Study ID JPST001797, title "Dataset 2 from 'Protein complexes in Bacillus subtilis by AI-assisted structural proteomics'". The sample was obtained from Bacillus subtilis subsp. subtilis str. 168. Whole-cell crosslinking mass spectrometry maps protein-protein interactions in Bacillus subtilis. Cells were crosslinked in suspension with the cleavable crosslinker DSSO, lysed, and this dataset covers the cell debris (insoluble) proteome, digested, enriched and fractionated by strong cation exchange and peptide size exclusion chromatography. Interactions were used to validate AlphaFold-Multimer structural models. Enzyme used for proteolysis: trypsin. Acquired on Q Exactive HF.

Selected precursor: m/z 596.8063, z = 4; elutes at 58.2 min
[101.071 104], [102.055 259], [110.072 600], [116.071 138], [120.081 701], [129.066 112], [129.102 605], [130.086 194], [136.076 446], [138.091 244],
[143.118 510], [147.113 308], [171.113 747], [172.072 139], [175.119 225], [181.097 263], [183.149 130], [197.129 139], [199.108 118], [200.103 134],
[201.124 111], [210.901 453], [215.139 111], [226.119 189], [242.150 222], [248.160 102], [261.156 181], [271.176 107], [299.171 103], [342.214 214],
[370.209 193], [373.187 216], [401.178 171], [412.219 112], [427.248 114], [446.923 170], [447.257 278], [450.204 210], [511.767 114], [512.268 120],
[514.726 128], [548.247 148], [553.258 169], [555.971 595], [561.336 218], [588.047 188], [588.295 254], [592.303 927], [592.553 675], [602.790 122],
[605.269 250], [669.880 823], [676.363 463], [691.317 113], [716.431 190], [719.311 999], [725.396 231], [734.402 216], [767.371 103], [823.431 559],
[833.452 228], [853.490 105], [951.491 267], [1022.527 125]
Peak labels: {"immonium Q": 101.071, "immonium E": 102.055, "immonium H": 110.072, "immonium F": 120.081, "y1-18": 129.102, "y1-17": 130.086, "int GI-28": 143.118, "y1": 147.113, "int GI": 171.113, "int GN": 172.072, "int PT-18": 181.097, "int IT-18": 197.129, "int PT": 199.108, "int IT": 215.139, "int QI": 242.150, "y2": 261.156, "int ALN": 299.171, "a3": 373.187, "b3": 401.178, "y8^2": 427.248, "y12^3": 446.923, "y12^3 iso1": 447.257, "b8-18^2": 450.204, "b9-18^2": 514.726, "b4": 548.247, "y15^3": 555.971, "prec-18^4": 592.303, "prec-17^4": 592.553, "b5": 605.269, "y12^2": 669.880, "a6": 691.317, "y7": 716.431, "b6": 719.311, "y13-18^2": 725.396, "y13^2": 734.402, "y15^2": 833.452, "y8": 853.490}
Best match: RDEFGNPTEPFQIHGITALNK (prob. 99%)
Modifications: none
Formula: C106H162N30O33
Mass error: +1.7 ppm
Share of listed intensity explained: 68%
Cleavages seen: 10 of 20
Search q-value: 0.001
Protein: Uncharacterized MscS family protein YfkC (yfkC, O35043)
Species: Bacillus subtilis
Residues the ladder does not order: R1-E3, P7-T8, P10-I13, G15-L19